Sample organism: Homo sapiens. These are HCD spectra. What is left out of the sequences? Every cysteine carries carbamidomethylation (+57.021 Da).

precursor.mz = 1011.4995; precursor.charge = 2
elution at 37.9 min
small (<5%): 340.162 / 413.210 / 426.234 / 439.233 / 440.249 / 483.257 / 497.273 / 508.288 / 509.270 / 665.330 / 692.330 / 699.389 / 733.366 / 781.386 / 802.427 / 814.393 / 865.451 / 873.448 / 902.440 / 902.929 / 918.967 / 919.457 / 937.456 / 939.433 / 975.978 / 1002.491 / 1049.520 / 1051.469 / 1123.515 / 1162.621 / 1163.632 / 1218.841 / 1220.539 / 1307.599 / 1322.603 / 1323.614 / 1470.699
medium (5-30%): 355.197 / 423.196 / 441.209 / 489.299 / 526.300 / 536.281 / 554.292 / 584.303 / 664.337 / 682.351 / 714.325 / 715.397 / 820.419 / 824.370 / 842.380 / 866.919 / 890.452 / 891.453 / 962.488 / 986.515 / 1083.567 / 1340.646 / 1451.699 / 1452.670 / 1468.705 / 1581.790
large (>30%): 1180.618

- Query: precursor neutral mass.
  The value is 2020.984 Da, the product of (m/z − 1.00728) and 2.

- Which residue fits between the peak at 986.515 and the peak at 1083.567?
  The step is 97.052; proline (P) has residue mass 97.053 and matches it.

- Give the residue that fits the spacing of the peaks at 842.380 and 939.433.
  Taking the difference yields 97.053, in agreement with proline (P), residue mass 97.053.

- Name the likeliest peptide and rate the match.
  AGGGPTLQCPPPSSPEKAASL
Estimated probability: 99%

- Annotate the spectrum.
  {"y5": 489.299, "y7": 715.397, "y8": 802.427, "y10": 986.515, "y11": 1083.567, "y12": 1180.618, "y13": 1340.646, "y14": 1468.705, "y15": 1581.790, "y17(2+)": 890.452, "y18(2+)": 918.967, "y20(2+)": 975.978, "b5": 340.162, "b6": 441.209, "b7": 554.292, "b8": 682.351, "b9": 842.380, "b10": 939.433, "b14": 1307.599, "b18(2+)": 866.919, "b19(2+)": 902.440, "y13-NH3": 1323.614, "b6-H2O": 423.196, "b7-H2O": 536.281, "b8-H2O": 664.337, "b8-NH3": 665.330, "b9-H2O": 824.370, "a6": 413.210, "a7": 526.300, "parent-H2O(2+)": 1002.491, "int(PEK)": 355.197, "int(PEKA)": 426.234, "int(PTLQ)": 440.249, "int(PEKAA)": 497.273, "int(PEKAAS)": 584.303}

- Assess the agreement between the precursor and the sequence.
  Calculated m/z: 1011.5017; error: -2.1 ppm.